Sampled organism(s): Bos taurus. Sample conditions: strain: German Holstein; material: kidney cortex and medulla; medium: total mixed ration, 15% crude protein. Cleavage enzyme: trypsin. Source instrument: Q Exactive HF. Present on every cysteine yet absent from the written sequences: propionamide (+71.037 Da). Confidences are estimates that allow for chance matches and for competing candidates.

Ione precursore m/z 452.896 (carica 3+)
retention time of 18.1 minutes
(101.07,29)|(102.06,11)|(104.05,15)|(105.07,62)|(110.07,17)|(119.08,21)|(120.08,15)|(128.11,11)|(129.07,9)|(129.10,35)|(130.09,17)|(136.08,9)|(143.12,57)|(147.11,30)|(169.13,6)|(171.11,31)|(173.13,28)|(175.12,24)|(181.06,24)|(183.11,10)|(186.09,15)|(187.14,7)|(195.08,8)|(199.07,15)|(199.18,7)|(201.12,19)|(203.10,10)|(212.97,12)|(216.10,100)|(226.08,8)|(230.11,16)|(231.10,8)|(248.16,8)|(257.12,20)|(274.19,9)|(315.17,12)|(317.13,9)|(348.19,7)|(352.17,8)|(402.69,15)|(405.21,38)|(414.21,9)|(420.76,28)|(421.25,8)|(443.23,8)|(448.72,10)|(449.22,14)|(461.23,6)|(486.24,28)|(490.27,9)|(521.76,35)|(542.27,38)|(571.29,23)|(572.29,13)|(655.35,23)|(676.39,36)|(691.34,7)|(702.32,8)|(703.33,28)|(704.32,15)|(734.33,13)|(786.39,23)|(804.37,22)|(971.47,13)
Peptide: SQVAGQMLHGGGSK 99%
Cleavages seen: 9 of 13; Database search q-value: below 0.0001; Taxon: Bos taurus; Observed mass: 1355.666 Da; Residues whose order the peaks leave open: S1-Q2, G5-Q6, G11-S13
Annotated peaks: {"101.07": "imm. Q", "104.05": "imm. M", "110.07": "imm. H", "129.10": "y(1)-H2O", "130.09": "y(1)-NH3", "147.11": "y(1)", "199.07": "b(2)-NH3", "216.10": "b(2)", "257.12": "internal AGQ", "315.17": "b(3)", "317.13": "internal GQM", "348.19": "y(4)", "405.21": "y(5)", "448.72": "y(9)-H2O++", "449.22": "y(9)-NH3++", "486.24": "y(10)++", "521.76": "y(11)++", "542.27": "y(6)", "571.29": "b(6)", "655.35": "y(7)", "702.32": "b(7)", "786.39": "y(8)", "971.47": "y(10)"}